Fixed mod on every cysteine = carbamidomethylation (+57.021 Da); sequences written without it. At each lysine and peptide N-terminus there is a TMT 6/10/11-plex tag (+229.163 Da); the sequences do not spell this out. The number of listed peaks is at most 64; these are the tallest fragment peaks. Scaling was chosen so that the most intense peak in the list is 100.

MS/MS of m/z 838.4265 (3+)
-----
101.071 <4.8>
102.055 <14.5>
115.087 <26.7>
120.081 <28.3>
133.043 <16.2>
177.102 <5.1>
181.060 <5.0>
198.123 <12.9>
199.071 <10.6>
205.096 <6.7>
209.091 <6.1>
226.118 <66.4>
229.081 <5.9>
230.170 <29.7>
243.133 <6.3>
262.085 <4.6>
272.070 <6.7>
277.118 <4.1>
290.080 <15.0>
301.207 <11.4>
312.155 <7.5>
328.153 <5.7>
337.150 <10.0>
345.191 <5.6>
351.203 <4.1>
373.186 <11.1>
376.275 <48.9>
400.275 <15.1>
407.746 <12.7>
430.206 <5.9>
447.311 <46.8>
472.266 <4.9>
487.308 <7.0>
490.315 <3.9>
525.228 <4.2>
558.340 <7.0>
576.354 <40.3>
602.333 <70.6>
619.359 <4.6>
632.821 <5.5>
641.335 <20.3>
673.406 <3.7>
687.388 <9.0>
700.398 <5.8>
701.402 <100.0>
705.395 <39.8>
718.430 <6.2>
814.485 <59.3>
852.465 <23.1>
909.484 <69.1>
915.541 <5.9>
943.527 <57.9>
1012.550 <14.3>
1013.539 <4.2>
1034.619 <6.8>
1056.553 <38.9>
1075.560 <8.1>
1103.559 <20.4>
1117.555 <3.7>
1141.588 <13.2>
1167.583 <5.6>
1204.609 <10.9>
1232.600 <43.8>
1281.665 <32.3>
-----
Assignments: y1 at 376.275, y2 at 447.311, y3 at 576.354, y4 at 705.395, y5 at 852.465, y6 at 909.484, y7 at 1056.553, y9 at 1281.665, y9++ at 641.335, b1 at 301.207, b2 at 400.275, b3 at 487.308, b4 at 602.333, b5 at 701.402, b6 at 814.485, b7 at 943.527, b8 at 1103.559, b9 at 1232.600, y3-H2O at 558.340, y4-H2O at 687.388, y8-NH3 at 1167.583, y9-NH3++ at 632.821, a5 at 673.406, a8 at 1075.560, a9 at 1204.609, FG-CO internal at 177.102, PQ-CO internal at 198.123, FG internal at 205.096, PQ internal at 226.118, LE internal at 243.133, EC-CO internal at 262.085, EC-H2O internal at 272.070, FE internal at 277.118, EC internal at 290.080, PQF internal at 373.186, PQFG internal at 430.206, immonium Q at 101.071, immonium E at 102.055, immonium F at 120.081, immonium C(cam) at 133.043, tag ion at 230.170
Assignment: AVSDVLECEPQFGFEEAK
Estimated probability: 0.99
Chemical formula: C106[13C]8H175N23[15N]2O36S | Theoretical neutral mass: 2512.2561 Da | Mass error: +0.6 ppm | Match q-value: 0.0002 | Order not shown by the fragments: P10-Q11

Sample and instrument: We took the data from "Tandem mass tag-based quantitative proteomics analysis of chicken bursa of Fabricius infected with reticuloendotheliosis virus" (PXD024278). Sample species: Gallus gallus. The study examines how reticuloendotheliosis virus infection changes the proteome of the chicken bursa of Fabricius over time. Uninfected control chickens were compared with chickens 7, 14, 21 and 28 days after intraperitoneal infection, three chickens per group, using TMT labelling with all groups pooled in each multiplexed set. Sample conditions: strain: specific-pathogen-free chicken; material: bursa of Fabricius; fraction: 5. Enzymatic digestion was performed using trypsin. Measured on Q Exactive Plus (HCD).